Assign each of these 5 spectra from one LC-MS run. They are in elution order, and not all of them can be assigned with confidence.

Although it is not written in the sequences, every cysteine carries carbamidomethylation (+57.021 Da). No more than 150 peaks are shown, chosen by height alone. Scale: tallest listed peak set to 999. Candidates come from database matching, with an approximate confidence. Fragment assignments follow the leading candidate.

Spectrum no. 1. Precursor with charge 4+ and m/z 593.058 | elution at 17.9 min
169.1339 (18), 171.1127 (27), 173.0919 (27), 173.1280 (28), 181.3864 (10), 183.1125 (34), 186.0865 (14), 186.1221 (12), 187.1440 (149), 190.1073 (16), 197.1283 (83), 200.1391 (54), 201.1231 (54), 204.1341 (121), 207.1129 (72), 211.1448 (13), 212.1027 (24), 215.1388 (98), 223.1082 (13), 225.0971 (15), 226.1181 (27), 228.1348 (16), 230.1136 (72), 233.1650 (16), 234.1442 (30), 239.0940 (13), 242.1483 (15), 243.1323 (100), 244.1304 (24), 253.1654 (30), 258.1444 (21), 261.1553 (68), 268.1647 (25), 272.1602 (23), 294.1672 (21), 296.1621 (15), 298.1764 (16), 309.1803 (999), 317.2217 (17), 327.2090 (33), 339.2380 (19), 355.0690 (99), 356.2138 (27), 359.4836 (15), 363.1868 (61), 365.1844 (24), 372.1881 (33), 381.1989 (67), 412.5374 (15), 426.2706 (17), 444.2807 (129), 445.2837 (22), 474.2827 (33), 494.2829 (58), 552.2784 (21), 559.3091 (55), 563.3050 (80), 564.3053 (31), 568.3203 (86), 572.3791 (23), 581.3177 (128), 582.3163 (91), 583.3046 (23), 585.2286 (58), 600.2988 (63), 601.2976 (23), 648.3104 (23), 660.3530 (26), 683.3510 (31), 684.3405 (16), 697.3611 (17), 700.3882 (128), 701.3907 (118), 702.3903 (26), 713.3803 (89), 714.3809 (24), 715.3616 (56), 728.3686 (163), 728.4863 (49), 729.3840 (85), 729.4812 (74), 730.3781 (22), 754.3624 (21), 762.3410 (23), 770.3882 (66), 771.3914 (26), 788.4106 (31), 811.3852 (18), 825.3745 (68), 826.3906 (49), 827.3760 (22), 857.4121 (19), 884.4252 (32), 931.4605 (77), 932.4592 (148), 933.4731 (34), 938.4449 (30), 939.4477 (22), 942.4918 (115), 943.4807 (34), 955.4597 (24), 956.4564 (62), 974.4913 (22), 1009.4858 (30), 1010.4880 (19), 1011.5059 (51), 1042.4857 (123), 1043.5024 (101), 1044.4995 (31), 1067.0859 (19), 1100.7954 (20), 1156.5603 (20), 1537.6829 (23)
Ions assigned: none made
Candidate: not identified

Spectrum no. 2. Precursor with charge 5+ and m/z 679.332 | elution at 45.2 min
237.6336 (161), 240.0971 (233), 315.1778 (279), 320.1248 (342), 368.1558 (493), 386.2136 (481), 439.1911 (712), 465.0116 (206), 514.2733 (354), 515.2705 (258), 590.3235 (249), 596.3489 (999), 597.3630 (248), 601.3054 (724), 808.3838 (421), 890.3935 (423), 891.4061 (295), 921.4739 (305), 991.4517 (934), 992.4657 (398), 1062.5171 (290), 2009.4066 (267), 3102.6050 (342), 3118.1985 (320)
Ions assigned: none made
Candidate: unidentified

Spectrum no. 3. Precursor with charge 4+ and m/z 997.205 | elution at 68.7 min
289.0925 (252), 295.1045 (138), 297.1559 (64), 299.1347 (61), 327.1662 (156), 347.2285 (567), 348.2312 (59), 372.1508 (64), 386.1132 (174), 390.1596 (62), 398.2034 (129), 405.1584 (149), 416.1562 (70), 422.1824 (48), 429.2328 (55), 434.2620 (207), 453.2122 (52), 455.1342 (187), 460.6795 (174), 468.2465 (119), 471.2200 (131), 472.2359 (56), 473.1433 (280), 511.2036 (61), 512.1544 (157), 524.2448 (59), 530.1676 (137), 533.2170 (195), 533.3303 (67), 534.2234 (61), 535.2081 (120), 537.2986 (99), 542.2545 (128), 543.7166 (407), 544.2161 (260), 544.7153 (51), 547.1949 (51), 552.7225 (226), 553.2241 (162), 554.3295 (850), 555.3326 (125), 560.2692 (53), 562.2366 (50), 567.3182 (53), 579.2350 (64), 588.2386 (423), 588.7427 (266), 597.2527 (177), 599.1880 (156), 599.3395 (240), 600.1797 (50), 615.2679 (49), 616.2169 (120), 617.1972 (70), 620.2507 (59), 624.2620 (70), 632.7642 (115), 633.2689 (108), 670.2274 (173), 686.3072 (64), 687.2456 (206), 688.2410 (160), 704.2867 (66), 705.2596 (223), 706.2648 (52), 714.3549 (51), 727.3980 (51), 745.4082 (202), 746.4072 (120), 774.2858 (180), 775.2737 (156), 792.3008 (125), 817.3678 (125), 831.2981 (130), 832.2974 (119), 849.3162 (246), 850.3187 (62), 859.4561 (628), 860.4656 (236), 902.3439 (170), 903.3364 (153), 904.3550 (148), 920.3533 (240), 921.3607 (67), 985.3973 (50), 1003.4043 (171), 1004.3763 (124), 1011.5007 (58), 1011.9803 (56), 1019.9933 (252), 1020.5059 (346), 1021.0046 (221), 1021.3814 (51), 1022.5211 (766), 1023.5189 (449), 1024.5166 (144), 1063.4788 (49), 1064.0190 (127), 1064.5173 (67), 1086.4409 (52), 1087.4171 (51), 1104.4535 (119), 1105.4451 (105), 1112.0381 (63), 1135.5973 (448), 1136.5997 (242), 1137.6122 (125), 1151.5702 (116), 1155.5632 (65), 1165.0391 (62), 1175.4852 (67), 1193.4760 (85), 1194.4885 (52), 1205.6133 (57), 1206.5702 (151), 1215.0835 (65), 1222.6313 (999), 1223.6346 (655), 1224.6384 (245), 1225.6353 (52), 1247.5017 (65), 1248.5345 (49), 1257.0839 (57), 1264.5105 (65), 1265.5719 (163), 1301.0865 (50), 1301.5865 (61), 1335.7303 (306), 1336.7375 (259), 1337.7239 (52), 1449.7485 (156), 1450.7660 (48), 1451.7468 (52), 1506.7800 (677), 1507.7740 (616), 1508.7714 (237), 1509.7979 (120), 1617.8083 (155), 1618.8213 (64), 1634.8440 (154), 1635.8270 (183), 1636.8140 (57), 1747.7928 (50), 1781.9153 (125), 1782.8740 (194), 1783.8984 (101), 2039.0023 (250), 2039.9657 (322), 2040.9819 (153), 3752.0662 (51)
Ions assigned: none made
Candidate: unassigned

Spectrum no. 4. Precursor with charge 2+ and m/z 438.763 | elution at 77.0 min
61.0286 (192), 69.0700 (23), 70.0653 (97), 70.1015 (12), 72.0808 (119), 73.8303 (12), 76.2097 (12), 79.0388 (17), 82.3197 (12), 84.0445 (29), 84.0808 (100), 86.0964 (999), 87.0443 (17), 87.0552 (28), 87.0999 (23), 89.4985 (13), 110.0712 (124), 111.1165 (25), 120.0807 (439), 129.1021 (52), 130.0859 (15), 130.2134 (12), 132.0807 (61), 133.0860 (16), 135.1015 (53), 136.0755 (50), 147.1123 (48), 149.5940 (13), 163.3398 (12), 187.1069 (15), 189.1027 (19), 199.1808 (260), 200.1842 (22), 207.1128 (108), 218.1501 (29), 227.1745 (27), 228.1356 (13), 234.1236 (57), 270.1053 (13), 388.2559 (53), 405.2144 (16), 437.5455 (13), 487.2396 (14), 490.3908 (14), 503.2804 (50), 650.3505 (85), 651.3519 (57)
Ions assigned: none made
Candidate: none found

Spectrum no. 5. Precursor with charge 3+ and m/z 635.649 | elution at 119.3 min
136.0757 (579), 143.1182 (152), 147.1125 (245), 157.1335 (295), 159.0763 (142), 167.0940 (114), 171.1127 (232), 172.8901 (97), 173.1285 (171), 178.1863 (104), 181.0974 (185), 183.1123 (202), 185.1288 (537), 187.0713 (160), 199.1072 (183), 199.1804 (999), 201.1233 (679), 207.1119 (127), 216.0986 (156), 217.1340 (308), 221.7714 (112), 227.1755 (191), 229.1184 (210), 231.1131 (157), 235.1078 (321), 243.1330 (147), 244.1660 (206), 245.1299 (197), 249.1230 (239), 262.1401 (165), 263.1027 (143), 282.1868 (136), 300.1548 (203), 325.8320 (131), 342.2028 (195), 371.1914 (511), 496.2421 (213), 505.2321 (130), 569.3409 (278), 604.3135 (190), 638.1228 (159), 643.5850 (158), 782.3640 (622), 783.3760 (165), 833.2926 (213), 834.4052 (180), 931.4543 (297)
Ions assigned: none made
Candidate: no peptide assigned

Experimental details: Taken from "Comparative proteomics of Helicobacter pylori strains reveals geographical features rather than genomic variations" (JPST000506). Bacterial cell lysates digested with trypsin, with phosphopeptide analysis; LC-MS/MS on Q Exactive and TripleTOF 5600 instruments. The sample: organism: Helicobacter pylori. Protease used: trypsin.